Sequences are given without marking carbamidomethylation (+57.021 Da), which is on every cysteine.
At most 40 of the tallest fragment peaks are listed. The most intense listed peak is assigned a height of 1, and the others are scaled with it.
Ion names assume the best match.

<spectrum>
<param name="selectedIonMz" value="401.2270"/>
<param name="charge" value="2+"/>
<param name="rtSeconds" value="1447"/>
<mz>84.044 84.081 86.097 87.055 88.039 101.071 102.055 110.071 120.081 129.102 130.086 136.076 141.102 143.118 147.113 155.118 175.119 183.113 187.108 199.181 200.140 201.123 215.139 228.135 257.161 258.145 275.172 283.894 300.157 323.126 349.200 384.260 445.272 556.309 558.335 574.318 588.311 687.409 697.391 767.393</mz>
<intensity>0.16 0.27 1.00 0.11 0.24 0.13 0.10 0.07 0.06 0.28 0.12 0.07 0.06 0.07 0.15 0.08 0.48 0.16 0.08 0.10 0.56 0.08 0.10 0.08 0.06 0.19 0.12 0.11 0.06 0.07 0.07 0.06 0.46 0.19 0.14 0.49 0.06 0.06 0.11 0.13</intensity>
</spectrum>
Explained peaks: y_1 +K 147.113, y_2 +Q 275.172, y_4 +GL 445.272, y_5 +E 574.318, y_6 +L 687.409, b_2 +NL 228.135, y_1-H2O 129.102, y_1-NH3 130.086, y_2-H2O 257.161, y_2-NH3 258.145, y_5-H2O 556.309, a_1 87.055, a_2 200.140, internal LEG 300.157, imm(E-H2O) 84.044, imm(K-NH3) 84.081, imm(L/I) 86.097, imm(Q) 101.071, imm(E) 102.055
Top hit: NLEGLQK
Confidence: 0.98
Theoretical neutral mass: 800.4392 Da
Intensity explained: 66%
Bond coverage: 5 of 6
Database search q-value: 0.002
From protein: Laminin subunit alpha-2 (LAMA2, P24043)
Position in protein: 1713-1719
Order not fixed by the main ion series: G4-L5

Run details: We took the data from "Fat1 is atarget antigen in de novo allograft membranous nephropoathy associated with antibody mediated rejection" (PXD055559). Sample organism: Homo sapiens. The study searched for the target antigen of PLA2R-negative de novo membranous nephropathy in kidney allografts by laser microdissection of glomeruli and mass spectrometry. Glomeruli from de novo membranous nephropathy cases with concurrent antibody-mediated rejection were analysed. The sample: material: kidney allograft glomeruli (laser-microdissected, FFPE). Protein cleavage by trypsin. Run on Q Exactive.